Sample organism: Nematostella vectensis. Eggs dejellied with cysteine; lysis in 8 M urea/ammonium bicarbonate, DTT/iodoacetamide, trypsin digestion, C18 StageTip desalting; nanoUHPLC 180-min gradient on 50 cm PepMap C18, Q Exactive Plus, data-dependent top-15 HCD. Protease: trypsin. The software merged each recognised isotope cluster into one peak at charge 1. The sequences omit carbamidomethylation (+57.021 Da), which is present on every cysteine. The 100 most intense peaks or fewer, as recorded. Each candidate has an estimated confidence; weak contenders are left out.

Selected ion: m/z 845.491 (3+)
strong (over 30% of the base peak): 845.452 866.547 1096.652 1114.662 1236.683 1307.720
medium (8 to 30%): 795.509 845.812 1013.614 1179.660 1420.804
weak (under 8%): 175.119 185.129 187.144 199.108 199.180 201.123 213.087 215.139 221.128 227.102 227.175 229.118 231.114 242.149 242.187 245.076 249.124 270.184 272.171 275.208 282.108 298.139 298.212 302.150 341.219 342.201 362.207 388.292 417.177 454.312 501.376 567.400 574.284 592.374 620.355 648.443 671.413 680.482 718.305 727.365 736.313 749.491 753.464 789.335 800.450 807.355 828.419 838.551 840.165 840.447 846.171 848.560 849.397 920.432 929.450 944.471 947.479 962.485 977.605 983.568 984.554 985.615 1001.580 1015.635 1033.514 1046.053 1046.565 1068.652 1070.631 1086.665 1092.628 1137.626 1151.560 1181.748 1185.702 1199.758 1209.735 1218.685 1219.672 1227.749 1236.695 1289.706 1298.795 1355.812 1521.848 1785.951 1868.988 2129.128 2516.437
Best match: IRAILLDAFTIAGSDEVTFILKK
Match confidence: 99%
Calculated monoisotopic mass: 2533.4520 Da | Intensity explained: 65% | Cleavages seen: 18 of 22 | Observed mass: 2533.451 Da
Peak annotations: AI internal (185.129) | TI-CO internal (187.144) | IL-CO internal (199.180) | VT internal (201.123) | TI internal (215.139) | FT-CO internal (221.128) | IL internal (227.175) | LD internal (229.118) | FT-H2O internal (231.114) | IAG internal (242.149) | LK internal (242.187) | DE internal (245.076) | FT internal (249.124) | y2 (275.208) | AIL internal (298.212) | LLD internal (342.201) | FTI internal (362.207) | y3 (388.292) | b4 (454.312) | y4 (501.376) | b5 (567.400) | y5 (648.443) | b6 (680.482) | y6 (749.491) | b7 (795.509) | a8 (838.551) | y7 (848.560) | b8 (866.547) | y8 (977.605) | a9 (985.615) | b9 (1013.614) | a10 (1086.665) | y9 (1092.628) | b10-H2O (1096.652) | b10 (1114.662) | y10 (1179.660) | a11 (1199.758) | b11-H2O (1209.735) | b11 (1227.749) | y11 (1236.683) | y12-H2O (1289.706) | b12 (1298.795) | y12 (1307.720) | b13 (1355.812) | y13 (1420.804) | y14 (1521.848)